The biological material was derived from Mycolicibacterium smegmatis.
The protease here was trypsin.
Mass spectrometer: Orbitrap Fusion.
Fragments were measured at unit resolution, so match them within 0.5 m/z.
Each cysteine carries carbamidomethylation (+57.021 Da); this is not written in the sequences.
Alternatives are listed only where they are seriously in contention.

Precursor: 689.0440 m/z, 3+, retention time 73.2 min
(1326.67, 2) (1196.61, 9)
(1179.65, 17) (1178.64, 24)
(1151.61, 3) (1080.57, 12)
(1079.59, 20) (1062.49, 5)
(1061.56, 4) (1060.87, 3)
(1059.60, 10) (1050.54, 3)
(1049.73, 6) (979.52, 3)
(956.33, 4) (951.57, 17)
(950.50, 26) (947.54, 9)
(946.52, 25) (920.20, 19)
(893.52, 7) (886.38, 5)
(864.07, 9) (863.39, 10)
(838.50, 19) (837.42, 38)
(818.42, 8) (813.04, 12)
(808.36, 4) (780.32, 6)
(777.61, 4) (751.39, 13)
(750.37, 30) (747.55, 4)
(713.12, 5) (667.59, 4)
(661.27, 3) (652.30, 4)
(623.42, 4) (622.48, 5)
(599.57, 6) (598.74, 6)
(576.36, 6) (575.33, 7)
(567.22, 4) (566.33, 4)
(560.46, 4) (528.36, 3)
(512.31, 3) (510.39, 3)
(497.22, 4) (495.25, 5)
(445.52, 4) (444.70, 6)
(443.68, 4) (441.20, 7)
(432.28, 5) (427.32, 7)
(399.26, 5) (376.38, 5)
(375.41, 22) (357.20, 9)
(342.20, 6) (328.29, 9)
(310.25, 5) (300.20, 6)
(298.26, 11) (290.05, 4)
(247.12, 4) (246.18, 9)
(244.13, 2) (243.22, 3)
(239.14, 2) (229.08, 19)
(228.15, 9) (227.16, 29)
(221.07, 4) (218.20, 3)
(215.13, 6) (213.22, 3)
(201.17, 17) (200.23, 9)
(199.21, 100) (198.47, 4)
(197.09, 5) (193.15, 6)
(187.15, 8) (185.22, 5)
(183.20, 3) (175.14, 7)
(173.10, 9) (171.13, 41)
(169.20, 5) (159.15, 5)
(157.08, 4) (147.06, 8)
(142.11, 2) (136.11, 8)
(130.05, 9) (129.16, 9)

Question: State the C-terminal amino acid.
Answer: Lysine, symbol K.

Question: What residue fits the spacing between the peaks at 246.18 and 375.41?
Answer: The spacing comes out at 129.23. That corresponds to glutamate (E), residue mass 129.04.

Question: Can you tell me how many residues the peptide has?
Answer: 20 amino acid residues.

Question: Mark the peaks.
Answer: y1 +K (147.06) | y2 +V (246.18) | y3 +E (375.41) | y5 +TV (575.33) | y7 +GD (747.55) | y8 +A (818.42) | y10 +GA (946.52) | y11 +L (1059.60) | y12 +H (1196.61) | y14 2+ +VE (713.12) | y15 2+ +E (777.61) | y16 2+ +A (813.04) | y17 2+ +T (863.39) | y18 2+ +L (920.20) | b2 +LI (227.16) | b3 2+ +L (171.13) | b4 +T (441.20) | b5 +A (512.31) | b10 2+ (560.46) | y1-H2O (129.16) | y1-NH3 (130.05) | y3-H2O (357.20) | y12-H2O (1178.64) | a2 (199.21) | b17-H2O 2+ or b17-NH3 2+ (837.42) | y3 M+1 (376.38) | y10 M+1 (947.54) | y12-H2O M+1 (1179.65)

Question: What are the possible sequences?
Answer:
1. LILTAEVEHLGAAGDTVEVK (confidence 0.99)

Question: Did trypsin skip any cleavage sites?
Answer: Count: 0.

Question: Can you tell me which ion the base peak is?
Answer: Identity of m/z 199.21: a2 - the first 2 residues (LI), charge 1+, minus CO.

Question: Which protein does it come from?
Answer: Large ribosomal subunit protein bL9 (rplI, A0R7F6), residues 3 to 22.